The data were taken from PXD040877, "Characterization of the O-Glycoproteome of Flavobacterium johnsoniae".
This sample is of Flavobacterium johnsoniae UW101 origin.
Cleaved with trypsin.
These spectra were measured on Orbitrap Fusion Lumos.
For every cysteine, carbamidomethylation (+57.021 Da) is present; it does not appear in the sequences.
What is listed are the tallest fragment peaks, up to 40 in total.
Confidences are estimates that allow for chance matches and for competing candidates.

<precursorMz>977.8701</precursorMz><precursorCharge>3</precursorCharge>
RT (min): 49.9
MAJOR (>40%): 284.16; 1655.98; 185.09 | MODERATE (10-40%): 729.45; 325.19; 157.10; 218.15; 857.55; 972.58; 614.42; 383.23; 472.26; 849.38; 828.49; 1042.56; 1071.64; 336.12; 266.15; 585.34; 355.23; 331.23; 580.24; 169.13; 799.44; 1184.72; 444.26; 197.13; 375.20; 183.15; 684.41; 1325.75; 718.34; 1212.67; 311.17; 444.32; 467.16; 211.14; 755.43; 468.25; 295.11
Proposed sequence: SPVVGDYMLQSVPLNFLVDKN[Deamidated]GIIIAK, very strong
Mods: deamidation on N21
Error: +2.0 ppm
Share of listed intensity explained: 87%
Bond coverage: 15 of 26
Observed mass: 2930.588 Da
Order not shown by the fragments: S1-P2, G5-Y7, L9-V12, P13-F16, G22-I23, A26-K27
Fragment annotation:
218.15  y2
331.23  y3
444.32  y4
614.42  y6
729.45  y7
857.55  y8
972.58  y9
1071.64  y10
1184.72  y11
1655.98  y15
828.49  y15 2+
185.09  b2
284.16  b3
383.23  b4
718.34  b7
849.38  b8
266.15  b3-H2O
157.10  a2
355.23  a4
169.13  int(PV-CO)
183.15  int(PL-CO)
197.13  int(PV)
211.14  int(PL)
295.11  int(YM)
325.19  int(PLN)
336.12  int(GDY)
375.20  int(LNF)
467.16  int(GDYM)
468.25  int(PVVGD)
472.26  int(PLNF)
585.34  int(PLNFL)
684.41  int(PLNFLV)